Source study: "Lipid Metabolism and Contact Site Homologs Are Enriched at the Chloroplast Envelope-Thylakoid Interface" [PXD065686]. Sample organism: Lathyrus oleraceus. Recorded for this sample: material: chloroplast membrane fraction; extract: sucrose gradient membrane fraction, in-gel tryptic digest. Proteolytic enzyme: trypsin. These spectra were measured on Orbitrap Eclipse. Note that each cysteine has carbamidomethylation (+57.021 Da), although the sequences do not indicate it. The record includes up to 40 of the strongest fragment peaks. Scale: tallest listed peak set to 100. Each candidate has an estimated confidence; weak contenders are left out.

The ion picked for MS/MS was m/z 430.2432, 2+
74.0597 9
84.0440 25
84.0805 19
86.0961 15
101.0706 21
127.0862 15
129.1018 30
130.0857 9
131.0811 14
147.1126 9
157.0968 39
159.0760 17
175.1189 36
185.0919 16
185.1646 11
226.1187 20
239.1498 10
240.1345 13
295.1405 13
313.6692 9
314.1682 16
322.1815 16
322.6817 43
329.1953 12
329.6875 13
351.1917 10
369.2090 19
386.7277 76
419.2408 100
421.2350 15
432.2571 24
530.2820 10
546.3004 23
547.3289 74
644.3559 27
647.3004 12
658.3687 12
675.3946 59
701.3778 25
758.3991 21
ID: SPQKPFR (prob. 0.99)
PTMs: none; Theoretical neutral mass: 858.4712 Da; Bond coverage: 5 of 6; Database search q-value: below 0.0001; Observed mass: 858.472 Da; Residues whose order the peaks leave open: P5-F6
Fragment assignments: [(84.0440, "immonium Q-NH3"), (84.0805, "immonium K-NH3"), (101.0706, "immonium Q"), (157.0968, "a2"), (175.1189, "y1"), (185.0919, "b2"), (226.1187, "internal PQ"), (295.1405, "b3-H2O"), (329.6875, "y5-NH3++"), (386.7277, "y6++"), (419.2408, "y3"), (421.2350, "prec-H2O++"), (547.3289, "y4"), (658.3687, "y5-NH3"), (675.3946, "y5")]